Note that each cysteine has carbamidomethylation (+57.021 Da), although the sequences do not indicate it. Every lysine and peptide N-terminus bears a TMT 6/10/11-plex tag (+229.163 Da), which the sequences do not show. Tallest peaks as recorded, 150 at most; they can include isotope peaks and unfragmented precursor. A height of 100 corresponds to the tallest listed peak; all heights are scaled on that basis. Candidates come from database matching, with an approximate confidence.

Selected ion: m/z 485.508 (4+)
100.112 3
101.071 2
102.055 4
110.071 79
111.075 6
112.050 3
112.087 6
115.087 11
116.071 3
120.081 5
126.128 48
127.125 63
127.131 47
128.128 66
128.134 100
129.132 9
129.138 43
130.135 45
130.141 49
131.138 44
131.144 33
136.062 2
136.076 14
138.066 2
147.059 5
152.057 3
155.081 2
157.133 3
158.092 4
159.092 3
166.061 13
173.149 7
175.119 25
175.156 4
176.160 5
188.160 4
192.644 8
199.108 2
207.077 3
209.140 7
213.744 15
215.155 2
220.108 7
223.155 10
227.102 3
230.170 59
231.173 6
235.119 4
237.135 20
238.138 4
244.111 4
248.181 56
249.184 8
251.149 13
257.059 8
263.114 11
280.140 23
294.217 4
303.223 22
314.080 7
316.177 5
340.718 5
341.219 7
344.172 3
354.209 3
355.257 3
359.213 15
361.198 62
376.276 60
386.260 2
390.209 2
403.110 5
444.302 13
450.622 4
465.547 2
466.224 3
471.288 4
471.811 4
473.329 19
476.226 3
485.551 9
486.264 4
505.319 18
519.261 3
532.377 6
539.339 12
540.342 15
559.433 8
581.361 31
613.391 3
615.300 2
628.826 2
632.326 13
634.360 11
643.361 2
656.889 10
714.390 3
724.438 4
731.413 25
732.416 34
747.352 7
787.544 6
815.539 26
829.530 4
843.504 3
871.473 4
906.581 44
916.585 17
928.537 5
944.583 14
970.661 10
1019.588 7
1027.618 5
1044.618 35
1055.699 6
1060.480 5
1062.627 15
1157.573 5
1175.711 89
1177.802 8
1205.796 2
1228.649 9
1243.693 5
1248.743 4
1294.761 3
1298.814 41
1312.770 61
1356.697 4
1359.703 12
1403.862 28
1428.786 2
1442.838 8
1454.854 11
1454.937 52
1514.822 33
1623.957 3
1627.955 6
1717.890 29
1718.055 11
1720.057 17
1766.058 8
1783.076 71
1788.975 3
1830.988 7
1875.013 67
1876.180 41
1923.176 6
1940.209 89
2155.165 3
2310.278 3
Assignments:
- E immonium, 102.06
- R-NH3 immonium, 112.09
- tag reporter, 126.13
- tag reporter, 127.13
- tag reporter, 127.13
- tag reporter, 128.13
- tag reporter, 128.13
- tag reporter, 129.13
- tag reporter, 129.14
- tag reporter, 130.14
- tag reporter, 130.14
- tag reporter, 131.14
- tag reporter, 131.14
- y1-NH3, 158.09
- W immonium, 159.09
- y1, 175.12
- intact tag, 230.17
- intact tag iso1, 231.17
- b1²⁺, 294.22
- y2-NH3, 344.17
- y2, 361.20
- y3, 476.23
- a1, 559.43
- y4-NH3, 615.30
- y4, 632.33
- y5, 747.35
- a3, 787.54
- b3, 815.54
- a4, 916.59
- b4, 944.58
- b5-CH4SO, 1027.62
- y8-CH4SO, 1060.48
- b7-CH4SO, 1243.69
- b9-CH4SO, 1514.82
Sequence: KLDEM(+15.99)TDRDWR
Probability: 0.90
Modified residues: oxidation on M5
Chemical formula: C77[13C]8H137N21[15N]2O26S
Intensity explained: 35%
Bonds covered: 8 of 10
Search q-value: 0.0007
From protein: Probable ATP-dependent RNA helicase DDX23 (DDX23, Q9BUQ8)
Position in protein: 361-371
Organism: Homo sapiens

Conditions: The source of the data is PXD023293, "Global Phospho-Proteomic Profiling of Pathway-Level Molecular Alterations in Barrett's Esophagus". The sample was prepared from Homo sapiens. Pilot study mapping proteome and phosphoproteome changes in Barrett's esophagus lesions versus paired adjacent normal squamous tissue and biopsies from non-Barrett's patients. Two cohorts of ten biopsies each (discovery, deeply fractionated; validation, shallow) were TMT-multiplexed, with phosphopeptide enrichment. Recorded for this sample: material: esophageal biopsy; multiplexed: Barrett's esophagus, paired adjacent normal and non-Barrett's control biopsies. Proteins were cut into peptides with trypsin. Instrument: Q Exactive HF-X. Fragment m/z values are singly charged equivalents where a charge could be assigned, and as recorded otherwise.